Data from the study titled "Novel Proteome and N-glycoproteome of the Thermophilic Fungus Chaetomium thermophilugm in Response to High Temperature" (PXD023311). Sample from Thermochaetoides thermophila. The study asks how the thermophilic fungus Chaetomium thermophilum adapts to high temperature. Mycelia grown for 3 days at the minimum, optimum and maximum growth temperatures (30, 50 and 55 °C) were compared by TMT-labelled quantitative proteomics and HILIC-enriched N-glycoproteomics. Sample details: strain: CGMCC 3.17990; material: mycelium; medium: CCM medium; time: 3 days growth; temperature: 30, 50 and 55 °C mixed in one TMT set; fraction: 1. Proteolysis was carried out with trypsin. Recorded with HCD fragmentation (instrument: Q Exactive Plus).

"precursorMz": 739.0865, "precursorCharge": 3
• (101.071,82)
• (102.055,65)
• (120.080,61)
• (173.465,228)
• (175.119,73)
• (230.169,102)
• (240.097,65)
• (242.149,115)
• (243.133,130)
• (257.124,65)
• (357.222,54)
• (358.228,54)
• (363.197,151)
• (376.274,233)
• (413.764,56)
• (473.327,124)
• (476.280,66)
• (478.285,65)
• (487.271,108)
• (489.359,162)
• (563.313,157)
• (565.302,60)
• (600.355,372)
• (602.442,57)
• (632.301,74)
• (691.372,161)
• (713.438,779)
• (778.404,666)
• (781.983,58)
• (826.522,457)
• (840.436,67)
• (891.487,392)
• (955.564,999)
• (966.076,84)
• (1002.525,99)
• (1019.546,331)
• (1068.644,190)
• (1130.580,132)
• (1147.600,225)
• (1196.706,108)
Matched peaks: 101.071 [Q immonium], 102.055 [E immonium], 175.119 [y1], 230.169 [intact tag], 242.149 [internal IQ], 243.133 [internal EL], 257.124 [internal QQ], 358.228 [b1], 363.197 [y3], 476.280 [y4], 487.271 [b2], 563.313 [y5], 565.302 [y10-H2O++], 600.355 [b3], 691.372 [y6], 713.438 [b4], 778.404 [y7], 826.522 [b5], 891.487 [y8], 955.564 [b6], 1002.525 [y9-NH3], 1019.546 [y9], 1068.644 [b7], 1130.580 [y10-NH3], 1147.600 [y10], 1196.706 [b8]
Shortlist:
  (tmt)-QELILEIQQLSQSLSTR - 0.99
Precursor mass error: -2.1 ppm
Share of listed intensity explained: 82%
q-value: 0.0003
Source protein: Uncharacterized protein (CTHT_0021780, G0S3M4)
Protein positions: 146-162
Taxon: Chaetomium thermophilum
Measured neutral mass: 2214.238 Da
Stretches of unproven order: S15-T16